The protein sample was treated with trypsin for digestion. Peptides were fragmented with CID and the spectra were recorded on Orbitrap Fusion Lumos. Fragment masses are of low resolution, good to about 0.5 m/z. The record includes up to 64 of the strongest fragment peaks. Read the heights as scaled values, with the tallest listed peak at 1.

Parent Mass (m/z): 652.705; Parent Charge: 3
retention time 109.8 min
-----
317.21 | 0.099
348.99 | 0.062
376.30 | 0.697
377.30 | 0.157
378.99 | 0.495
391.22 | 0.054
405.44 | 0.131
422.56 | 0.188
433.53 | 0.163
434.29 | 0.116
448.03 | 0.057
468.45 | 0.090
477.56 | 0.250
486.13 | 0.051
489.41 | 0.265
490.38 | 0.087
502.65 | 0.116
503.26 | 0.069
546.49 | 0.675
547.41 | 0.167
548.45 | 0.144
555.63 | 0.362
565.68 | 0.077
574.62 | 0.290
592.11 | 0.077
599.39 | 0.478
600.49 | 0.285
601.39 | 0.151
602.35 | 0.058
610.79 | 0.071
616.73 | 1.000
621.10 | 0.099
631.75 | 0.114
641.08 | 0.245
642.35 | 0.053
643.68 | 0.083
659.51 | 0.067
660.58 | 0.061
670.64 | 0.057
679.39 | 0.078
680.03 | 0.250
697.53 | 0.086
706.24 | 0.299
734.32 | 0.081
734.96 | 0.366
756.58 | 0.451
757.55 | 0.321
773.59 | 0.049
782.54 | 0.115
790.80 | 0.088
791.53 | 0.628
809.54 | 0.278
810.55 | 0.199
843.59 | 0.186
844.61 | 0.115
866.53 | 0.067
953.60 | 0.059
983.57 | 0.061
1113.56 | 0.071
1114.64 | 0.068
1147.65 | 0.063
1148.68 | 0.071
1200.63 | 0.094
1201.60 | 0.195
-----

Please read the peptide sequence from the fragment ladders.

Precursor (3+) at m/z 652.705: neutral mass 1955.093 Da.

From a start of water plus a proton (19.018), the y ions read from the C-terminal end:
y1 376.30: +357.28 = K(+229.16)
y2 489.41: +113.11 = L/I
y3 546.49: +57.08 = G
y4 659.51: +113.02 = L/I
y5 756.58: +97.07 = P
y6 843.59: +87.01 = S
y? 1147.65: +304.06 = unidentified residues
End of the y ladder to MH+: 808.45 = unidentified residues

b series, N-terminal end first, starting from the mass of a proton (1.007):
b1 317.21: +316.20 = S with the terminal +229.16
b? 599.39: +282.18 = unidentified residues
b? 809.54: +210.15 = a gap, perhaps L/I + P
b? 866.53: +56.99 = G
b? 953.60: +87.07 = S
b? 1113.56: +159.96 = C(+57.02)
b? 1200.63: +87.07 = S

These singly charged ions give only part of the sequence: [TMT6plex]-S{282.18}{210.15}GSC[Carbamidomethyl]SPLGLK[TMT6plex]. L stands for leucine or isoleucine, which have the same mass.

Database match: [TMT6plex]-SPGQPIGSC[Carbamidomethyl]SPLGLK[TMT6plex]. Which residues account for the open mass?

282.18: PGQ, 282.133 by calculation
210.15: PI, 210.137 by calculation
The whole peptide comes to 1955.092 Da, against 1955.093 measured.

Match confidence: 0.99
Annotated peaks: 376.30 [y1]; 489.41 [y2]; 546.49 [y3]; 659.51 [y4]; 756.58 [y5]; 378.99 [y5++]; 843.59 [y6]; 422.56 [y6++]; 502.65 [y7++]; 1147.65 [y9]; 574.62 [y9++]; 317.21 [b1]; 599.39 [b4]; 809.54 [b6]; 405.44 [b6++]; 866.53 [b7]; 953.60 [b8]; 477.56 [b8++]; 1113.56 [b9]; 1200.63 [b10]; 706.24 [b12++]; 468.45 [b8-H2O++]; 734.32 [b13++ or y12-H2O++]; 377.30 [y1 M+1]; 490.38 [y2 M+1]; 547.41 [y3 M+1]; 844.61 [y6 M+1]